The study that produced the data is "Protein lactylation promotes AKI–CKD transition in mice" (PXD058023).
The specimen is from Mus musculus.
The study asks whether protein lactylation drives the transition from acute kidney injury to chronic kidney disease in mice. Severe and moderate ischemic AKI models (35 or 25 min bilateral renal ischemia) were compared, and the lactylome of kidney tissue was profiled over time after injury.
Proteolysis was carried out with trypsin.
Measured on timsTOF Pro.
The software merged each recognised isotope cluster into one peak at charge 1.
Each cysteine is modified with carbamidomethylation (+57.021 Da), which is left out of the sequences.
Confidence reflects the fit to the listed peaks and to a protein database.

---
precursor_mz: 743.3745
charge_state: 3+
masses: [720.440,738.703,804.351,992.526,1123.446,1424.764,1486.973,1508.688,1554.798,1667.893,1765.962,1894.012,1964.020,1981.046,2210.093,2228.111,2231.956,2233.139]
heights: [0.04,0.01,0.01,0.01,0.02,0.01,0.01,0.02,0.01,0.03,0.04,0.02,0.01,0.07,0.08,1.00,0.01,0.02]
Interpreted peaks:
y5: 720.440
b7: 804.351
y11: 1424.764
b13: 1508.688
y14: 1765.962
y15: 1894.012
y16-NH3: 1964.020
y16: 1981.046
p: 2228.111
Likeliest peptide: SCSQVLEHQPDNIK(hib)ALFR
Conf.: 0.40
Next best: none of these, probability 0.60